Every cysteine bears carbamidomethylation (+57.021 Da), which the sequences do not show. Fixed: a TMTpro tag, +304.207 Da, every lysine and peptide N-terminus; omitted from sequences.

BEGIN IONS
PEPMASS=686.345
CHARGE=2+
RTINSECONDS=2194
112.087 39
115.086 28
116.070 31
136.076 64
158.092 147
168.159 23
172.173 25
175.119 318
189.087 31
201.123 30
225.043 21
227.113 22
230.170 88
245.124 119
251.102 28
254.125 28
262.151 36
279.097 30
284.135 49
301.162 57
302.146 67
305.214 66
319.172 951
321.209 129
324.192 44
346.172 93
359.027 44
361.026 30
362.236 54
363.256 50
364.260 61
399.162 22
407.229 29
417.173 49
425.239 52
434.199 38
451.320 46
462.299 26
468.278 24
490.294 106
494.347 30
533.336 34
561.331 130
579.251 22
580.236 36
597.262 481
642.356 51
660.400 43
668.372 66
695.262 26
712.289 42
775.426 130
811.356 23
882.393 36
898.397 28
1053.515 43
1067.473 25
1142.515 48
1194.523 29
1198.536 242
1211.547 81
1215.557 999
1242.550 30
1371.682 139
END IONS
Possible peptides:
- GQAVDYDGSR - near certain, 99%
PTMs: only the fixed ones
Elemental formula: C51[13C]7H91N15[15N]2O21
Bond coverage: 9 of 9
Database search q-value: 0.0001
From protein: Protein disulfide-isomerase A4 (Pdia4, P08003)
Location: 139-148
Protein's organism: Mus musculus
Observed mass: 1370.675 Da
Residues the ladder does not order: none
Annotation:
175.119,y1
262.151,y2
319.172,y3
434.199,y4
597.262,y5
712.289,y6
811.356,y7
882.393,y8
362.236,b1
490.294,b2
561.331,b3
660.400,b4
775.426,b5
1053.515,b7
158.092,y1-NH3
245.124,y2-NH3
301.162,y3-H2O
302.146,y3-NH3
417.173,y4-NH3
579.251,y5-H2O
580.236,y5-NH3
695.262,y6-NH3
462.299,a2
533.336,a3
1371.682,prec
251.102,internal DY-CO
279.097,internal DY
112.087,imm R-NH3
136.076,imm Y
305.214,cleaved tag

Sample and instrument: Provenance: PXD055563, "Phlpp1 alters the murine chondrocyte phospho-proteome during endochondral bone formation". Sampled organism(s): Mus musculus. The sample: material: chondrocytes; extract: total protein (unenriched); fraction: 04. Protein cleavage by trypsin. Data were collected on Orbitrap Fusion Lumos.